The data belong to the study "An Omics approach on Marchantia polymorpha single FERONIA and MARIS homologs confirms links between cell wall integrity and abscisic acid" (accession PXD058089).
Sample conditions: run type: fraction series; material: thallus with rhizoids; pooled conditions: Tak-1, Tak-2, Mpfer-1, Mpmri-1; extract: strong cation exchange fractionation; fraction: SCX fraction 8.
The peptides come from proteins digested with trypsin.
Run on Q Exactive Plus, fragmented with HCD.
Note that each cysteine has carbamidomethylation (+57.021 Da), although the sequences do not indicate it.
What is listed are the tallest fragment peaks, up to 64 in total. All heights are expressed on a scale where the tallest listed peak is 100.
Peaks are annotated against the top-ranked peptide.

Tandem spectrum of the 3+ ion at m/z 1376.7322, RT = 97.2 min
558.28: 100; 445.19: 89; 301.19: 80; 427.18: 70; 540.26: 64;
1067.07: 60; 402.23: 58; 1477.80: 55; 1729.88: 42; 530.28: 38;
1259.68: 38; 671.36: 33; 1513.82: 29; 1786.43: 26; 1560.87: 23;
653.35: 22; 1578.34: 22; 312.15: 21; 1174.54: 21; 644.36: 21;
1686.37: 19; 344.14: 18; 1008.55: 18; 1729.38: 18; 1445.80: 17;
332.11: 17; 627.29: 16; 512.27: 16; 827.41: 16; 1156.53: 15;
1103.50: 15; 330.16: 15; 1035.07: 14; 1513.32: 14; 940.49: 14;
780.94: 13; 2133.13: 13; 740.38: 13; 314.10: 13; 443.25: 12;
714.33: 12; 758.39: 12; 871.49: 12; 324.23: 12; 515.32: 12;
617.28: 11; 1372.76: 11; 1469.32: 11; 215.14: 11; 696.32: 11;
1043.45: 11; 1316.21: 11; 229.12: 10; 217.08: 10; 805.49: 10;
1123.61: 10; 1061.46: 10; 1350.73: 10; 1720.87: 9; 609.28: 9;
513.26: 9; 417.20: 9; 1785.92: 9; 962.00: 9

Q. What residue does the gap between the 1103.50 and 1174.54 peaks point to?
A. Subtraction gives 71.04, which matches the residue mass of alanine (A) (71.04).

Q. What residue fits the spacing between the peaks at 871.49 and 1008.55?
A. The gap amounts to 137.06; the matching residue is histidine (H) at residue mass 137.06.

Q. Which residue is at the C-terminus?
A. Lysine [K].

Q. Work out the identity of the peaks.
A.
b5+ 558.28
b4+ 445.19
y3+ 301.19
b4-H2O+ 427.18
b5-H2O+ 540.26
y20++ 1067.07
y4+ 402.23
y28++ 1477.80
a5+ 530.28
y24++ 1259.68
b6+ 671.36
y29++ M+1 1513.82
y15+ 1560.87
b6-H2O+ 653.35
internal DTI-H2O 312.15
b11+ 1174.54
y6+ 644.36
b32++ 1686.37
b3+ 344.14
y9+ 1008.55
y14-H2O+ 1445.80
internal DDT 332.11
b8-H2O+ 827.41
b11-H2O+ 1156.53
b10+ 1103.50
internal DTI 330.16
y20-CH4SO++ 1035.07
y29++ 1513.32
y15++ 780.94
y20+ 2133.13
b7-H2O+ 740.38
internal DDT-H2O 314.10
internal DTII 443.25
b7+ 758.39
y8+ 871.49
internal PIL 324.23
y5+ 515.32
y26++ 1372.76
y28-NH3++ 1469.32
internal TI 215.14
y25++ 1316.21
b2+ 229.12
internal DT 217.08
y21++ 1123.61
y13+ 1350.73
y18++ 962.00

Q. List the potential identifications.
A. LDDTIISSEEAPILIGNTLPLTNM(ox)PLGTAIHNIEITPGK (confident, 99%)

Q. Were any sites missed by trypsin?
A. None were missed.

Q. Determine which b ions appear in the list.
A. b2, b3, b4, b5, b6, b7, b10, b11 and b32.